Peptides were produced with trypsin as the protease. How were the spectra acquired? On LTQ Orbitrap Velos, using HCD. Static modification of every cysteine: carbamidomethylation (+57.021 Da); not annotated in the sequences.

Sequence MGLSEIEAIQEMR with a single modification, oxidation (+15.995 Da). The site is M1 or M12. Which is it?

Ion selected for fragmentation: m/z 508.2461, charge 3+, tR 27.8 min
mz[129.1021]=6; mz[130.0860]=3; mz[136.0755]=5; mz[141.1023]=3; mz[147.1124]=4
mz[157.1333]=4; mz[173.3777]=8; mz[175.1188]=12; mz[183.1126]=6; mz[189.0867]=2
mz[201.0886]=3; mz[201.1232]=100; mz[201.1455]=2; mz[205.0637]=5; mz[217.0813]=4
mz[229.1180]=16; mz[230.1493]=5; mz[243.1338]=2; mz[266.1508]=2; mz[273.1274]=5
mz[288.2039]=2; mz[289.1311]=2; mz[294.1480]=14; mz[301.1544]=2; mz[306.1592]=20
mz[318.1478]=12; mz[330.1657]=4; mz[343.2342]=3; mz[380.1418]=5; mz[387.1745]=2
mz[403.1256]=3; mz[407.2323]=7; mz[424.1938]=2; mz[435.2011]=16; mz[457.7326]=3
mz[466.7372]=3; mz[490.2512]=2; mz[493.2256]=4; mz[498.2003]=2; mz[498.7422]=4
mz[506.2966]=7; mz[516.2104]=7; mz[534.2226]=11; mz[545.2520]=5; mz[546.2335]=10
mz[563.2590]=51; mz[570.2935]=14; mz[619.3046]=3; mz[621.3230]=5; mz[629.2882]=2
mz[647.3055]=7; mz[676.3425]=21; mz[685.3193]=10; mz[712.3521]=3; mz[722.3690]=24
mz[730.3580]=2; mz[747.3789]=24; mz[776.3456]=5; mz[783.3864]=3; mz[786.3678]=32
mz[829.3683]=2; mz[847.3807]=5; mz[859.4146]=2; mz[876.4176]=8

Supporting ion data: y4 at 563.2590, y5 at 676.3425 and y6 at 747.3789. Fit: M1, not M12. The modification sits at M1, so the peptide is M[Oxidation]GLSEIEAIQEMR.

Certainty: confident, 99%
Peak identities:
175.1188	y1 +R
306.1592	y2 +M
435.2011	y3 +E
563.2590	y4 +Q
676.3425	y5 +I
747.3789	y6 +A
876.4176	y7 +E
205.0637	b2 +M[Oxidation]G
318.1478	b3 +L
534.2226	b5 +SE
647.3055	b6 +I
776.3456	b7 +E
847.3807	b8 +A
289.1311	y2-NH3
545.2520	y4-H2O
546.2335	y4-NH3
273.1274	y4-H2O 2+
330.1657	y5-NH3 2+
730.3580	y6-NH3
516.2104	b5-H2O
712.3521	b7-CH4SO
783.3864	b8-CH4SO
829.3683	b8-H2O
183.1126	internal LS-H2O
189.0867	internal SE-CO
201.0886	internal EA
201.1232	internal LS
217.0813	internal SE
243.1338	internal EI